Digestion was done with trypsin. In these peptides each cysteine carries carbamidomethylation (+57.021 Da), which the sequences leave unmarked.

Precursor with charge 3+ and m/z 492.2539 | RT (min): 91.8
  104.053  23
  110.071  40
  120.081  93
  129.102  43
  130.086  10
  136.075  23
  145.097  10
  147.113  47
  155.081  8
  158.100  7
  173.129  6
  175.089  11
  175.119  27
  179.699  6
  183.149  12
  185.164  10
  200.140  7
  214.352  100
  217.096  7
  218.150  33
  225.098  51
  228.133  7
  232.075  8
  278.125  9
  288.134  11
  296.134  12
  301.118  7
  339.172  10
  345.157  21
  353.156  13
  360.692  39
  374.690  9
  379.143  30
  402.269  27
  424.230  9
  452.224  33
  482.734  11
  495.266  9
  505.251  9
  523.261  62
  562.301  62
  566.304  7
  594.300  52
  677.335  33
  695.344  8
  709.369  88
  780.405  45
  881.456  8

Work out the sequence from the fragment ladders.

The precursor ion (m/z 492.2539, charge 3+) has a neutral mass of 1473.740 Da.

y ladder as read from the C-terminus, with water plus a proton (19.018) as the base:
y1 147.113: +128.095 = K
y2 218.150: +71.037 = A
y4 402.269: +184.119 = maybe A + L/I; order not shown
y5 562.301: +160.032 = C(+57.02)
y6 709.369: +147.068 = F
y7 780.405: +71.036 = A
y8 881.456: +101.051 = T
From the last y ion to the whole peptide (MH+): 593.29 = residues not identified by this step

The b series goes from the N-terminus, and its starting value is a proton (1.007):
b2 225.098: +224.091 = maybe H + S; order not shown
b3 296.134: +71.036 = A
b4 353.156: +57.022 = G
b5 452.224: +99.068 = V
b6 523.261: +71.037 = A
b7 594.300: +71.039 = A
b8 695.344: +101.044 = T

From these steps alone: (224.091 Da)AGVAATAFC(184.119 Da)AK.

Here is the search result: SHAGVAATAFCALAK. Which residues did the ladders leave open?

The gap of 224.091 is SH, calculated 224.091.
The gap of 184.119 is AL, calculated 184.121.
The whole peptide comes to 1473.740 Da, against 1473.740 measured.

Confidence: very high, 99%
Ion assignments:
imm. H 110.071
imm. F 120.081
y1-H2O 129.102
y1-NH3 130.086
y1 147.113
y2-H2O 200.140
y2 218.150
b2 225.098
AGV internal 228.133
CA internal 232.075
b3-H2O 278.125
b3 296.134
b8-H2O++ 339.172
CAL internal 345.157
b4 353.156
b9-H2O++ 374.690
AFC internal 379.143
y4 402.269
a5 424.230
b5 452.224
a6 495.266
b6-H2O 505.251
b6 523.261
y5 562.301
a7 566.304
b7 594.300
b8-H2O 677.335
b8 695.344
y6 709.369
y7 780.405
y8 881.456